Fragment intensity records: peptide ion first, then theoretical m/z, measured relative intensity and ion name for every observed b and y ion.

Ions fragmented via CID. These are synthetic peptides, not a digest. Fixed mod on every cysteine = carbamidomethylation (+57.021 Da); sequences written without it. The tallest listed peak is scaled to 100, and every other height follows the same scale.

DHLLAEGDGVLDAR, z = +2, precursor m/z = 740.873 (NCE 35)
```text
productMz=246.156 | int=21 | ion=y(2)
productMz=253.093 | int=24 | ion=b(2)
productMz=361.183 | int=7 | ion=y(3)
productMz=366.177 | int=60 | ion=b(3)
productMz=474.267 | int=13 | ion=y(4)
productMz=479.261 | int=35 | ion=b(4)
productMz=550.298 | int=32 | ion=b(5)
productMz=573.336 | int=3 | ion=y(5)
productMz=614.830 | int=2 | ion=y(12) 2+
productMz=630.357 | int=36 | ion=y(6)
productMz=679.341 | int=48 | ion=b(6)
productMz=683.360 | int=24 | ion=y(13) 2+
productMz=745.384 | int=2 | ion=y(7)
productMz=802.405 | int=66 | ion=y(8)
productMz=851.389 | int=22 | ion=b(8)
productMz=908.411 | int=3 | ion=b(9)
productMz=931.448 | int=56 | ion=y(9)
productMz=1002.485 | int=100 | ion=y(10)
productMz=1007.479 | int=18 | ion=b(10)
productMz=1115.569 | int=70 | ion=y(11)
productMz=1120.563 | int=13 | ion=b(11)
productMz=1228.653 | int=39 | ion=y(12)
productMz=1235.590 | int=37 | ion=b(12)
productMz=1306.627 | int=4 | ion=b(13)
```

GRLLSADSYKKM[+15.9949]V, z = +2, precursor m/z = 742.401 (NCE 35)
```text
productMz=265.122 | int=6 | ion=y(2)
productMz=327.214 | int=3 | ion=b(3)
productMz=357.201 | int=3 | ion=b(7) 2+
productMz=393.217 | int=19 | ion=y(3)
productMz=440.298 | int=6 | ion=b(4)
productMz=521.312 | int=9 | ion=y(4)
productMz=598.367 | int=6 | ion=b(6)
productMz=610.343 | int=100 | ion=b(11) 2+
productMz=684.375 | int=69 | ion=y(5)
productMz=713.394 | int=88 | ion=b(7)
productMz=771.407 | int=34 | ion=y(6)
productMz=800.426 | int=9 | ion=b(8)
productMz=963.489 | int=53 | ion=b(9)
productMz=1091.584 | int=100 | ion=b(10)
productMz=1219.679 | int=31 | ion=b(11)
```

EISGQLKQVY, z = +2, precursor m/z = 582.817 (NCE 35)
```text
productMz=182.081 | int=22 | ion=y(1)
productMz=243.134 | int=4 | ion=b(2)
productMz=281.150 | int=14 | ion=y(2)
productMz=330.166 | int=3 | ion=b(3)
productMz=378.716 | int=3 | ion=b(7) 2+
productMz=387.187 | int=4 | ion=b(4)
productMz=409.208 | int=5 | ion=y(3)
productMz=418.237 | int=4 | ion=y(7) 2+
productMz=442.745 | int=21 | ion=b(8) 2+
productMz=461.753 | int=8 | ion=y(8) 2+
productMz=492.280 | int=100 | ion=b(9) 2+
productMz=515.246 | int=7 | ion=b(5)
productMz=518.295 | int=3 | ion=y(9) 2+
productMz=537.303 | int=14 | ion=y(4)
productMz=628.330 | int=8 | ion=b(6)
productMz=650.387 | int=7 | ion=y(5)
productMz=756.425 | int=11 | ion=b(7)
productMz=835.467 | int=7 | ion=y(7)
productMz=884.484 | int=23 | ion=b(8)
productMz=922.499 | int=19 | ion=y(8)
productMz=983.552 | int=46 | ion=b(9)
```

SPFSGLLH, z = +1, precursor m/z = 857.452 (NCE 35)
```text
productMz=269.161 | int=9 | ion=y(2)
productMz=332.160 | int=6 | ion=b(3)
productMz=382.245 | int=3 | ion=y(3)
productMz=419.193 | int=3 | ion=b(4)
productMz=439.266 | int=7 | ion=y(4)
productMz=476.214 | int=3 | ion=b(5)
productMz=526.298 | int=44 | ion=y(5)
productMz=589.298 | int=57 | ion=b(6)
productMz=673.367 | int=58 | ion=y(6)
productMz=702.382 | int=100 | ion=b(7)
productMz=770.420 | int=5 | ion=y(7)
```

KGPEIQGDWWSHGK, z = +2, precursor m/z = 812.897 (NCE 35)
```text
productMz=341.193 | int=12 | ion=y(3)
productMz=412.219 | int=7 | ion=b(4)
productMz=413.209 | int=1 | ion=b(8) 2+
productMz=428.225 | int=18 | ion=y(4)
productMz=486.720 | int=2 | ion=y(8) 2+
productMz=525.303 | int=14 | ion=b(5)
productMz=550.749 | int=1 | ion=y(9) 2+
productMz=599.288 | int=2 | ion=b(10) 2+
productMz=607.291 | int=6 | ion=y(10) 2+
productMz=614.305 | int=14 | ion=y(5)
productMz=642.804 | int=1 | ion=b(11) 2+
productMz=653.362 | int=8 | ion=b(6)
productMz=671.812 | int=6 | ion=y(11) 2+
productMz=710.383 | int=3 | ion=b(7)
productMz=711.333 | int=26 | ion=b(12) 2+
productMz=720.339 | int=44 | ion=y(12) 2+
productMz=739.844 | int=44 | ion=b(13) 2+
productMz=748.849 | int=100 | ion=y(13) 2+
productMz=800.384 | int=71 | ion=y(6)
productMz=825.410 | int=50 | ion=b(8)
productMz=915.411 | int=8 | ion=y(7)
productMz=972.432 | int=43 | ion=y(8)
productMz=1011.489 | int=12 | ion=b(9)
productMz=1100.491 | int=25 | ion=y(9)
productMz=1197.569 | int=27 | ion=b(10)
productMz=1213.575 | int=18 | ion=y(10)
productMz=1284.601 | int=26 | ion=b(11)
productMz=1342.617 | int=3 | ion=y(11)
productMz=1421.660 | int=11 | ion=b(12)
productMz=1439.670 | int=3 | ion=y(12)
productMz=1478.681 | int=3 | ion=b(13)
productMz=1496.692 | int=10 | ion=y(13)
```

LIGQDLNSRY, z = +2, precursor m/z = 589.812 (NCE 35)
```text
productMz=182.081 | int=2 | ion=y(1)
productMz=227.175 | int=18 | ion=b(2)
productMz=284.197 | int=3 | ion=b(3)
productMz=338.182 | int=7 | ion=y(2)
productMz=384.188 | int=1 | ion=y(6) 2+
productMz=412.255 | int=4 | ion=b(4)
productMz=425.214 | int=12 | ion=y(3)
productMz=448.217 | int=1 | ion=y(7) 2+
productMz=476.728 | int=10 | ion=y(8) 2+
productMz=499.275 | int=20 | ion=b(9) 2+
productMz=527.282 | int=8 | ion=b(5)
productMz=533.270 | int=15 | ion=y(9) 2+
productMz=539.257 | int=23 | ion=y(4)
productMz=640.366 | int=4 | ion=b(6)
productMz=652.341 | int=15 | ion=y(5)
productMz=754.409 | int=2 | ion=b(7)
productMz=767.368 | int=30 | ion=y(6)
productMz=895.427 | int=5 | ion=y(7)
productMz=952.448 | int=100 | ion=y(8)
productMz=997.543 | int=3 | ion=b(9)
productMz=1065.532 | int=2 | ion=y(9)
```

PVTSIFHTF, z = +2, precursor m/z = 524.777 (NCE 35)
```text
productMz=166.086 | int=8 | ion=y(1)
productMz=197.128 | int=27 | ion=b(2)
productMz=267.134 | int=9 | ion=y(2)
productMz=298.176 | int=11 | ion=b(3)
productMz=385.208 | int=5 | ion=b(4)
productMz=391.713 | int=9 | ion=b(7) 2+
productMz=404.193 | int=8 | ion=y(3)
productMz=442.237 | int=43 | ion=b(8) 2+
productMz=498.292 | int=12 | ion=b(5)
productMz=551.261 | int=20 | ion=y(4)
productMz=645.361 | int=4 | ion=b(6)
productMz=664.345 | int=6 | ion=y(5)
productMz=751.377 | int=16 | ion=y(6)
productMz=782.420 | int=12 | ion=b(7)
productMz=852.425 | int=100 | ion=y(7)
productMz=883.467 | int=10 | ion=b(8)
productMz=951.493 | int=6 | ion=y(8)
```

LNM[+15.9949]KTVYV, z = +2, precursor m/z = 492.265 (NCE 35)
```text
productMz=228.134 | int=20 | ion=b(2)
productMz=281.150 | int=86 | ion=y(2)
productMz=302.660 | int=2 | ion=b(5) 2+
productMz=352.194 | int=2 | ion=b(6) 2+
productMz=375.170 | int=40 | ion=b(3)
productMz=378.702 | int=7 | ion=y(6) 2+
productMz=380.218 | int=4 | ion=y(3)
productMz=433.726 | int=100 | ion=b(7) 2+
productMz=435.723 | int=39 | ion=y(7) 2+
productMz=481.266 | int=3 | ion=y(4)
productMz=503.265 | int=4 | ion=b(4)
productMz=604.312 | int=8 | ion=b(5)
productMz=609.361 | int=21 | ion=y(5)
productMz=703.381 | int=87 | ion=b(6)
productMz=756.396 | int=50 | ion=y(6)
productMz=866.444 | int=50 | ion=b(7)
productMz=870.439 | int=10 | ion=y(7)
```